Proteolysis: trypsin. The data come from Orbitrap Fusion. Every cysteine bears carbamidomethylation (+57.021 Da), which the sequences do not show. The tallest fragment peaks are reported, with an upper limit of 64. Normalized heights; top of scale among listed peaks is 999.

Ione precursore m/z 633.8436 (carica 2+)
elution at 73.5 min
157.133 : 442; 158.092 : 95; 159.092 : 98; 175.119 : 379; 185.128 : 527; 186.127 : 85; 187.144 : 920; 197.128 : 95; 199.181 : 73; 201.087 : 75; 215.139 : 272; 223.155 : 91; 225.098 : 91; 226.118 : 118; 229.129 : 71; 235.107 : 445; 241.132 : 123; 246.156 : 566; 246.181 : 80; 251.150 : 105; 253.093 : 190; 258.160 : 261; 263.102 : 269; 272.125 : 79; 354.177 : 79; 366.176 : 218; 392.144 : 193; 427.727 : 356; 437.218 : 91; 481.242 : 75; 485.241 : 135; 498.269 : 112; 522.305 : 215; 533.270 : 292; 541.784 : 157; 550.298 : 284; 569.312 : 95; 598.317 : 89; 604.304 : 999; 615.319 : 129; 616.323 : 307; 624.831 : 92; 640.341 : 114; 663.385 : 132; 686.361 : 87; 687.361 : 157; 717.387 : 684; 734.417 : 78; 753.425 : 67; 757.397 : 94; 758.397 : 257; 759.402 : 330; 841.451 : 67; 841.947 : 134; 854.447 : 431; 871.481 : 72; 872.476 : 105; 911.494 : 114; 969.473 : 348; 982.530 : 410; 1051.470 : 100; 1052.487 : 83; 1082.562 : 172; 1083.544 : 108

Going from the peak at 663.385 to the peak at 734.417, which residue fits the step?
The interval measures 71.032 and matches alanine (A), residue mass 71.037.

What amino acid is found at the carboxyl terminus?
R, arginine.

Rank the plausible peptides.
ALLDHLASAEAR
Confidence in the match: 0.99

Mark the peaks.
604.304 = y6, 717.387 = y7, 246.156 = y2, 185.128 = b2, 157.133 = a2, 854.447 = y8, 175.119 = y1, 427.727 = y8^2, 969.473 = y9, 533.270 = y5, 550.298 = b5, 366.176 = internal LDH, 522.305 = a5, 253.093 = internal DH, 1082.562 = y10, 541.784 = y10^2, 485.241 = y9^2, 663.385 = b6, 251.150 = internal HL, 158.092 = y1-17, 223.155 = internal HL-28, 225.098 = internal DH-28, 272.125 = internal AEA, 734.417 = b7, 201.087 = internal AE, 229.129 = y2-17
Probably mixed in: WVAGTLAAPPER, 2+, precursor 634.34. Ions: 498.269 = y4, 640.341 = y6, 753.425 = y7, 911.494 = y9, 982.530 = y10